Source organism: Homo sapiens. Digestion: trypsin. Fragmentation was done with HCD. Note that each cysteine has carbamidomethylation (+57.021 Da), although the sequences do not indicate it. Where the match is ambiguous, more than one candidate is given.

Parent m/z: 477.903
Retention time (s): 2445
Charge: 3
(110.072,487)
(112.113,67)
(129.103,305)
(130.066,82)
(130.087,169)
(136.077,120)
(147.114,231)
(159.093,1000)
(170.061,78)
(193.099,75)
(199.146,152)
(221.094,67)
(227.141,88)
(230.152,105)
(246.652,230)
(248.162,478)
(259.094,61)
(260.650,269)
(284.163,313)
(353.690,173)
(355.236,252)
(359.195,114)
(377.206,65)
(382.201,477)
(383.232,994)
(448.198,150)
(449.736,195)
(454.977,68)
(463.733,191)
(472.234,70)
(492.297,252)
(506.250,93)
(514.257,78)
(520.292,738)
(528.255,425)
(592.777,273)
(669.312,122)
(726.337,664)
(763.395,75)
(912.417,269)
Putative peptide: (+42.01)-IAGVHWGYEETK
Confidence in the match: secure, 99%
Mods: acetylation on the N-terminus
Monoisotopic mass: 1430.6830 Da
Matched intensity: 92%
Bonds covered: 10 of 11
From protein: Zinc finger and SCAN domain-containing protein 20 (ZSCAN20, P17040)
Taxon: Homo sapiens
Neutral mass: 1430.687 Da
Residues whose order the peaks leave open: I1-A2
Peaks accounted for: {"110.072": "imm. H", "129.103": "y1-H2O", "130.087": "y1-NH3", "136.077": "imm. Y", "147.114": "y1", "159.093": "imm. W", "193.099": "internal-GY-CO", "199.146": "a2", "221.094": "internal-GY", "227.141": "b2", "230.152": "y2-H2O", "248.162": "y2", "259.094": "internal-EE", "260.650": "b5²⁺", "284.163": "b3", "353.690": "b6²⁺", "355.236": "a4", "359.195": "y3-H2O", "377.206": "y3", "382.201": "b7²⁺", "383.232": "b4", "448.198": "y7-NH3²⁺", "463.733": "b8²⁺", "472.234": "p-NH3³⁺", "492.297": "a5", "506.250": "y4", "520.292": "b5", "528.255": "b9²⁺", "592.777": "b10²⁺", "669.312": "y5", "726.337": "y6", "763.395": "b7", "912.417": "y7"}